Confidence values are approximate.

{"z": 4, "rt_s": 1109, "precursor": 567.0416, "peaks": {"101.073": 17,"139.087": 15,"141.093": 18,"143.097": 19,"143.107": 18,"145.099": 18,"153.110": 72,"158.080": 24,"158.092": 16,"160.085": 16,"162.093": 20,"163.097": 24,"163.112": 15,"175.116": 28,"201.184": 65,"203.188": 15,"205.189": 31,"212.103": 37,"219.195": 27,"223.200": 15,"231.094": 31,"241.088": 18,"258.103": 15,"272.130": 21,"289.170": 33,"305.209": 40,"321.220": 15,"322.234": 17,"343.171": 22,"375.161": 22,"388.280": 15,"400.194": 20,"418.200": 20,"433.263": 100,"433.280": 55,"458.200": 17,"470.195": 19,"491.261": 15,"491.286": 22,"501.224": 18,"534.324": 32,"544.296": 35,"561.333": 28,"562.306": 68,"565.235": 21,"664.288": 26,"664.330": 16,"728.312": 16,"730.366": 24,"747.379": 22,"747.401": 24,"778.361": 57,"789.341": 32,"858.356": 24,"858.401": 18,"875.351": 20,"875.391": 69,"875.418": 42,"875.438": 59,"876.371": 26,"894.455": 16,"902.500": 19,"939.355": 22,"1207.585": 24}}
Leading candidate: [iTRAQ8plex]-QQEGFK[iTRAQ8plex]PNYM[Oxidation]ENR
Certainty: 99%
Mods: an iTRAQ 8-plex tag on the N-terminus, an iTRAQ 8-plex tag on K6 and oxidation on M10
Formula: C84[13C]14H153N27[15N]2O30S
Monoisotopic mass: 2264.1469 Da
Mass error: -4.2 ppm
Intensity explained: 29%
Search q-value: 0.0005
Protein match: Paraspeckle component 1 (PSPC1, A0ABI7ZN31)
Order not shown by the fragments: E3-G4, P7-N8, E11-N12
Fragment matches: {"175.12": "y1 +R", "418.20": "y3 +EN", "565.24": "y4 +M[Oxidation]", "728.31": "y5 +Y", "470.20": "y7++ +PN", "433.26": "b1 +[iTRAQ8plex]-Q", "561.33": "b2 +Q", "747.40": "b4 +EG", "894.46": "b5 +F", "158.09": "y1-NH3", "272.13": "y2-NH3", "400.19": "y3-H2O", "875.39": "y7-CH4SO", "544.30": "b2-NH3", "730.37": "b4-NH3", "375.16": "internal-PNY", "305.21": "whole tag"}

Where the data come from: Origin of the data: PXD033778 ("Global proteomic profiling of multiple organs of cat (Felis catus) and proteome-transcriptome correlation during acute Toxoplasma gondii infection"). Sample source (organism): Felis catus. Sample conditions: time: 7 days post-infection. Proteins were digested with trypsin. MS instrument: TripleTOF 5600.